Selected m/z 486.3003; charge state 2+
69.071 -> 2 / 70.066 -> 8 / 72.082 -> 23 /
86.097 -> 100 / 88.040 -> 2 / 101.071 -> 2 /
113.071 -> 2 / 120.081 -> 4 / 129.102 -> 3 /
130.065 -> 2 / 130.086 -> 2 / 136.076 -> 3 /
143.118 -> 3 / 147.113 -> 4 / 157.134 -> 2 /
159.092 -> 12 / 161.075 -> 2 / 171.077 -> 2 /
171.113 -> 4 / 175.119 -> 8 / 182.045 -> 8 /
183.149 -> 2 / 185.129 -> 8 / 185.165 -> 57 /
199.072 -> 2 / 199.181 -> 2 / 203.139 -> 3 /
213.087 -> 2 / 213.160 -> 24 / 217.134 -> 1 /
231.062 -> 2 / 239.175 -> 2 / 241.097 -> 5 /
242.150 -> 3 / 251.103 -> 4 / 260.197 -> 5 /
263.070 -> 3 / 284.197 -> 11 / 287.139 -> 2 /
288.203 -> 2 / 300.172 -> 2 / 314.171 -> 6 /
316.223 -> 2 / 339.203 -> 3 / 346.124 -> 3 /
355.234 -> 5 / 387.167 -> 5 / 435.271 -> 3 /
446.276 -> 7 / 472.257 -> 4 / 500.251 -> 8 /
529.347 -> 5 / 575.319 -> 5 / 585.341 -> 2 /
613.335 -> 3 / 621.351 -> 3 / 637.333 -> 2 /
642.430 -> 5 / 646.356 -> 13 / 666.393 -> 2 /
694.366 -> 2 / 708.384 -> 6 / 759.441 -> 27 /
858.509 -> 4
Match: IVIAEWLK (0.99)
Elemental formula: C48H78N10O11
Precursor mass error: +0.9 ppm
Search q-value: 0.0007
Protein match: Sll5048 protein (sll5048, Q6ZET2)
Location: 144-151
Protein's organism: Synechocystis sp.
Residues the ladder does not order: none
Peak labels: 72.082: V immonium, 86.097: L/I immonium, 129.102: y1-H2O, 130.086: y1-NH3, 147.113: y1, 157.134: IA-CO internal, 159.092: W immonium, 185.129: IA internal, 185.165: a2, 213.160: b2, 260.197: y2, 284.197: VIA internal, 300.172: WL internal, 314.171: IAE internal, 387.167: AEW internal, 446.276: y3, 500.251: IAEW internal, 575.319: y4, 646.356: y5, 759.441: y6, 858.509: y7

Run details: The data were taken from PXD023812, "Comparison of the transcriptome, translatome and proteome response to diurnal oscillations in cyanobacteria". The sample was sourced from Synechocystis sp. PCC 6803 substr. GT-I. Recorded for this sample: strain: PCC 6803 substrain GT-I; material: cells; medium: BG-11; setting: turbidostat photobioreactor, artificial day-night light regime, 7% CO2. Cleaved with trypsin. Run on Q Exactive HF, fragmented with HCD.